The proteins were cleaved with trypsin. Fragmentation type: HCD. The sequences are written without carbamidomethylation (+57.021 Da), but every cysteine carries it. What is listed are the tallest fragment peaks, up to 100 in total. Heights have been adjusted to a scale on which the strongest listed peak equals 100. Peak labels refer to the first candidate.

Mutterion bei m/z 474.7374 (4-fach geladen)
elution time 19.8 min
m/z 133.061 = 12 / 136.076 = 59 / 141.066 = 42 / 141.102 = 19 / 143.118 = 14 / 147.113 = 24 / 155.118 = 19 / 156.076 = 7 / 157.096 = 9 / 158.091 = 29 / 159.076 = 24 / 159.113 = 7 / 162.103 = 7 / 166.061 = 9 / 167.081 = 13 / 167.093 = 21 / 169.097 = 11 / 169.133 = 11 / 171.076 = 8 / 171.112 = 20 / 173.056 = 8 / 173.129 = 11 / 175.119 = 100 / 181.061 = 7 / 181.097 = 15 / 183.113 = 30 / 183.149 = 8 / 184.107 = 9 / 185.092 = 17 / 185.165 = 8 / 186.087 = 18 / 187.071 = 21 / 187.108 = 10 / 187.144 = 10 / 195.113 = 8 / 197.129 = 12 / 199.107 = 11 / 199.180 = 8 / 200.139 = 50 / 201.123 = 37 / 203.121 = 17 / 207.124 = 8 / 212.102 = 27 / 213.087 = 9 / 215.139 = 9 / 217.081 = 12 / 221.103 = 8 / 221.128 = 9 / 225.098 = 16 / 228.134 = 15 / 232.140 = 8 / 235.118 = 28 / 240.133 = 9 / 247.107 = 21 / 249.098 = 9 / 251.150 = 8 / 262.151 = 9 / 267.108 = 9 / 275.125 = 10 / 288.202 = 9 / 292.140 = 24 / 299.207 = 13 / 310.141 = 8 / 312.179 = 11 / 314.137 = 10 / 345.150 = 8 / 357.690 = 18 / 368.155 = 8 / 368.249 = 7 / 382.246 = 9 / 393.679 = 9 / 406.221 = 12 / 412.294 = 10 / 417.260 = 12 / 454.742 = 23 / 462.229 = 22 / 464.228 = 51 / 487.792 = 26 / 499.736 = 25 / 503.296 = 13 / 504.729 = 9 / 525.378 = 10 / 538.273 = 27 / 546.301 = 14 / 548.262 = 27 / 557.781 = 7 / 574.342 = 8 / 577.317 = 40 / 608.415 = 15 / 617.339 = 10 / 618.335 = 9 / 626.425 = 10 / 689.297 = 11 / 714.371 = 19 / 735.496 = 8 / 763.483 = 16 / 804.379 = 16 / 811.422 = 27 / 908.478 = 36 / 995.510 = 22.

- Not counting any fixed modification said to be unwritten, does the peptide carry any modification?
  Modifications to report: none.

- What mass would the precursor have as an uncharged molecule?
  1894.920 Da, the result of (m/z minus 1.00728) times 4.

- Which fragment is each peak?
  175.119 (y1) | 464.228 (y4) | 577.317 (y5) | 714.371 (y6) | 357.690 (y6^2) | 811.422 (y7) | 406.221 (y7^2) | 908.478 (y8) | 454.742 (y8^2) | 995.510 (y9) | 187.071 (b2) | 158.091 (y1-17) | 557.781 (y10-18^2) | 159.076 (a2) | 368.155 (internal TEH) | 689.297 (internal PTEHHS)

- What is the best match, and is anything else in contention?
  ADLPTEHHSPPHISAMR (prob. 0.99)